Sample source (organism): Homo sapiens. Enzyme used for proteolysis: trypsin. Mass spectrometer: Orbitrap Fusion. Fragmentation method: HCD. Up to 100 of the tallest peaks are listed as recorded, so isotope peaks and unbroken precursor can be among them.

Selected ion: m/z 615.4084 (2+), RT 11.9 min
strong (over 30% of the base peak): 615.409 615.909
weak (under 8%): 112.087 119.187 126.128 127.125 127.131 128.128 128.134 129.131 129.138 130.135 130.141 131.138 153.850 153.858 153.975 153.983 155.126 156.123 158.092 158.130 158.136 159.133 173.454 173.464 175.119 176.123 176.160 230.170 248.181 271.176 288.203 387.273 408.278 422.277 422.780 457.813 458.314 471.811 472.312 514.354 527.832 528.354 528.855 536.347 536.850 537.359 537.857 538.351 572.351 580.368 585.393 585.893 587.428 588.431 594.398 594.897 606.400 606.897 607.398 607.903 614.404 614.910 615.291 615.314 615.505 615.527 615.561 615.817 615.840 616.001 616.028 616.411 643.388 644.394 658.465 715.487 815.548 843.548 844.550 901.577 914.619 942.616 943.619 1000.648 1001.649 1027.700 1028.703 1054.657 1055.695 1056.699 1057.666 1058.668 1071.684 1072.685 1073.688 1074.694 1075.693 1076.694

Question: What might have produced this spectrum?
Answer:
- (tmt)-K(tmt)AGQVIR (very high)

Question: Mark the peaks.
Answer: Imm-R-NH3 at 112.087; reporter ion at 126.128; reporter ion at 127.125; reporter ion at 127.131; reporter ion at 128.128; reporter ion at 128.134; reporter ion at 129.131; reporter ion at 129.138; reporter ion at 130.135; reporter ion at 130.141; reporter ion at 131.138; y1-NH3 at 158.092; y1 at 175.119; y1 isotope at 176.123; cleaved tag at 230.170; y2-NH3 at 271.176; y2 at 288.203; y3 at 387.273; b4²⁺ at 422.277; b4²⁺ isotope at 422.780; b5²⁺ at 471.811; b5²⁺ isotope at 472.312; b6²⁺ at 528.354; b6²⁺ isotope at 528.855; y5 at 572.351; b1 at 587.428; b1 isotope at 588.431; p-H2O²⁺ at 606.400; p-NH3²⁺ at 606.897; p-NH3²⁺ isotope at 607.398; p-NH3²⁺ 2nd isotope at 607.903; p²⁺ at 615.409; y6 at 643.388; y6 isotope at 644.394; b2 at 658.465; b3 at 715.487; a4 at 815.548; b4 at 843.548; b4 isotope at 844.550; a5 at 914.619; b5 at 942.616; b5 isotope at 943.619; a6 at 1027.700; a6 isotope at 1028.703; b6 at 1055.695; b6 isotope at 1056.699

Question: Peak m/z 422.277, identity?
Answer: m/z 422.277 represents b4²⁺, namely the first 4 residues (KAGQ), charge 2+.

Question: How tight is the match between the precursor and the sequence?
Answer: Against the calculated m/z of 615.4083, the error is +0.1 ppm.

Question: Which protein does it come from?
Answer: Rab GDP dissociation inhibitor alpha (GDI1, P31150), residues 293 to 299.